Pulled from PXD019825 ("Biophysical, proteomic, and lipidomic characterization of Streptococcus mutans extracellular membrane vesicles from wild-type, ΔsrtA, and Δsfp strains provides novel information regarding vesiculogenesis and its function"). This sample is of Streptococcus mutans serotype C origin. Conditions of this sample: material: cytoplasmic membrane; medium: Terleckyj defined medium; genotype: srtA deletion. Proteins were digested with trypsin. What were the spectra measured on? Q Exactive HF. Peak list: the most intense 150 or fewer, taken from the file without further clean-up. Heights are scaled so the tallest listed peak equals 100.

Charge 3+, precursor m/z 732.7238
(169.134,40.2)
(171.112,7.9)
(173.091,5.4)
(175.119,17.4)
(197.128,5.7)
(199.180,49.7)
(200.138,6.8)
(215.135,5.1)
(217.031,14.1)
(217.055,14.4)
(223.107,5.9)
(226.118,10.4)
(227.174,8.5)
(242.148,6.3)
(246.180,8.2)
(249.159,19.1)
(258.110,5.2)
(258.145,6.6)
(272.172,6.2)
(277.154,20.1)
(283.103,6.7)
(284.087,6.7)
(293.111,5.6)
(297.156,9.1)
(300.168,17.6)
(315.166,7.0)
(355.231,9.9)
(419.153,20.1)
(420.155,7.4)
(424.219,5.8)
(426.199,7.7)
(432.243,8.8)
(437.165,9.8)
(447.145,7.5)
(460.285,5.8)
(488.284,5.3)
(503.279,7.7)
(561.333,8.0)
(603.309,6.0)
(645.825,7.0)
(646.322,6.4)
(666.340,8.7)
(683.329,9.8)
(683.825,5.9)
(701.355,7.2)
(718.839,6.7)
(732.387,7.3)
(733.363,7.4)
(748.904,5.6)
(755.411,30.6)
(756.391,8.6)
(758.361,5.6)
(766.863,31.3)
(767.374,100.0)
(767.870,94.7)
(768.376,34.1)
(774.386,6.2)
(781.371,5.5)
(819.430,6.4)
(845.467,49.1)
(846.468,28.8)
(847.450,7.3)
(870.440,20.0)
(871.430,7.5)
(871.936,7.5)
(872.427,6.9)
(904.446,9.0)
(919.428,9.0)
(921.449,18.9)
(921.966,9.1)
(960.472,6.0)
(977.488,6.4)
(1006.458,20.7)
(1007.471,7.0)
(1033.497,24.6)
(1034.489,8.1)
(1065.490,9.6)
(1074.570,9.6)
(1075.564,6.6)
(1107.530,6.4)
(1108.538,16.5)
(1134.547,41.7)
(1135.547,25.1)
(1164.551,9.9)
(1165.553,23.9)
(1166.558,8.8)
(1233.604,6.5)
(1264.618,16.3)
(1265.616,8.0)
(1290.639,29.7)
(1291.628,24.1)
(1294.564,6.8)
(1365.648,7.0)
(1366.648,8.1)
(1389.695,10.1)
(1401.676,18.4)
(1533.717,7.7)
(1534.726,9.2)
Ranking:
* ILQVNNLHVNFHTYAGEVK: 99%
Molecular formula: C100H154N28O28
Calculated monoisotopic mass: 2195.1487 Da
Mass error: +0.4 ppm
Backbone bonds with an ion: 10 of 18
Neutral mass: 2195.150 Da
Order not shown by the fragments: V4-L7, N10-F11, H12-T13, G16-E17, V18-K19
Fragment annotation: 199.180 a2; 227.174 b2; 246.180 y2; 355.231 b3; 432.243 y4; 503.279 y5; 666.340 y6; 904.446 y8; 1033.497 y9-H2O; 1165.553 y10; 1166.558 y10 M+1; 1264.618 y11; 1265.616 y11 M+1; 1401.676 y12